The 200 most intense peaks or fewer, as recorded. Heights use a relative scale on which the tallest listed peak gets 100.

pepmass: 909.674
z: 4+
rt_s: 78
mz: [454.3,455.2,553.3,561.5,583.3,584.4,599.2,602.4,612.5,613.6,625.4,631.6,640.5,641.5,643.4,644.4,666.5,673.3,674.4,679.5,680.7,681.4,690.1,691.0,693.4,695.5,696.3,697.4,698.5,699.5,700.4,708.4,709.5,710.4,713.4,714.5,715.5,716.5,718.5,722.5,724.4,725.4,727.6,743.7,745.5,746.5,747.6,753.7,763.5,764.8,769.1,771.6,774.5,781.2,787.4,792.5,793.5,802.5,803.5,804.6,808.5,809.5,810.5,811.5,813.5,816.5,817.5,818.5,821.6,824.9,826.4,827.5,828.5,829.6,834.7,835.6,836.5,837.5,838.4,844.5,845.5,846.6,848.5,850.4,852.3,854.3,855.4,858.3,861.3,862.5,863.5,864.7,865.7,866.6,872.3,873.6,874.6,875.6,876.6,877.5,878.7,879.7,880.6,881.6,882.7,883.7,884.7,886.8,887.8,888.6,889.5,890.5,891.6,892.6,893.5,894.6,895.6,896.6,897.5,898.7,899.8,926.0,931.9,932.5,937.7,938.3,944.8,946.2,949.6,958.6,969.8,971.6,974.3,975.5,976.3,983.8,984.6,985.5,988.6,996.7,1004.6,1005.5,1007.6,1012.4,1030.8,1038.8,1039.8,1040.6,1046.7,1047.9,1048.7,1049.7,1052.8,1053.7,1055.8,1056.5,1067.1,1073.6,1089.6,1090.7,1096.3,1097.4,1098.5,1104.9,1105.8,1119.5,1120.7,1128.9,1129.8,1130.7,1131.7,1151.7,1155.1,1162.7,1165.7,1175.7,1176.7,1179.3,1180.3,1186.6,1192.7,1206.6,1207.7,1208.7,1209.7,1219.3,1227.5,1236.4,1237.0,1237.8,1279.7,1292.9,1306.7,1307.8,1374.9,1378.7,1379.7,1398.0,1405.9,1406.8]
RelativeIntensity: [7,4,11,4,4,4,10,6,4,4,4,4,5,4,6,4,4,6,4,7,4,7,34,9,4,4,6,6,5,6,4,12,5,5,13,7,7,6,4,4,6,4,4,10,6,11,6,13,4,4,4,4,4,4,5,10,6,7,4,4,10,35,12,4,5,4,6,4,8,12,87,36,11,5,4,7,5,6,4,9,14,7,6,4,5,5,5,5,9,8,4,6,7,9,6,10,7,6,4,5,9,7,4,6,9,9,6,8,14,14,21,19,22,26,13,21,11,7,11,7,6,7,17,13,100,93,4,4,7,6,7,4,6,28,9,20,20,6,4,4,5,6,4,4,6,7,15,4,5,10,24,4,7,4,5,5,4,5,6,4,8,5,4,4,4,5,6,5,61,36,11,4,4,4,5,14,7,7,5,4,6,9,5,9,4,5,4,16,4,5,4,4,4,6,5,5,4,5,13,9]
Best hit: VQDQNQIPELNVYQC(cam)GTYQMHSLSEAQDIAR, secure
Modified residues: carbamidomethylation on C15
Explained intensity: 28%
Observed mass: 3634.667 Da
Interpreted peaks: 602.4 y5, 802.5 y7, 889.5 y8, 1089.6 y10, 743.7 y13(2+), 1047.9 y18(2+), 1129.8 y19(2+), 1236.4 y21(2+), 1405.9 y24(2+), 937.7 y24(3+), 713.4 b6, 826.4 b7, 1165.7 b10, 1279.7 b11, 1378.7 b12, 690.1 b12(2+), 1208.7 y11-H2O, 809.5 b7-NH3, 714.5 b6+i, 803.5 y7+i, 810.5 b7-NH3+i, 827.5 b7+i, 1090.7 y10+i, 1209.7 y11-H2O+i, 1379.7 b12+i

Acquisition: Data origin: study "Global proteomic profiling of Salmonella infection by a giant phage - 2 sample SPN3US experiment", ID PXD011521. Proteolysis was carried out with trypsin. The instrument was LTQ Orbitrap Velos. Fragment m/z values are accurate only to about 0.5.